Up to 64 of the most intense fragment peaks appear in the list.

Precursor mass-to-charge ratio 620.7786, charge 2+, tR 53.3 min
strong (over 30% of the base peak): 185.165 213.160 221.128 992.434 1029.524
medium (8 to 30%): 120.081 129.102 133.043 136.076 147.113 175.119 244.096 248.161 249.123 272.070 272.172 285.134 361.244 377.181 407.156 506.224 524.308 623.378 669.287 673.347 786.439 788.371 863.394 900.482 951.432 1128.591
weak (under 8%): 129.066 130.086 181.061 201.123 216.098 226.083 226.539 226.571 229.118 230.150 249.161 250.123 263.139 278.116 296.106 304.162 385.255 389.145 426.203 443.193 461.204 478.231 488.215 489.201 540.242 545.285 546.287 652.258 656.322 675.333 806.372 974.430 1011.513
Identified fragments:
mz,ion
175.12,y(1)
304.16,y(2)
546.29,y(4)
675.33,y(5)
806.37,y(6)
863.39,y(7)
992.43,y(8)
249.12,b(2)
974.43,y(8)-H2O
221.13,a(2)
120.08,immonium F
Putative IDs:
* TFEGMELEER (near certain)
Calculated mass: 1239.5442 Da
Error: -1.2 ppm
Intensity explained: 23%
Backbone bonds with an ion: 7 of 9
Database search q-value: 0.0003
Protein match: Methylase of chemotaxis methyl-accepting protein (Ferpe_1326, H9UD10)
Taxon: Fervidobacterium pennivorans
Observed mass: 1239.543 Da
Probably co-isolated: IVENYVYITK (2+, m/z 621.34): y(1) 147.11, b(2) 213.16, y(2) 248.16, y(3) 361.24, y(4) 524.31, y(5) 623.38, y(6) 786.44, y(7) 900.48, y(8) 1029.52, y(9) 1128.59

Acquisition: The sample under study is from Fervidobacterium pennivorans DSM 9078. Experimental condition: strain: DSM 9078; genome: CP003260. enzyme=trypsin. Data were collected on Orbitrap Exploris 480.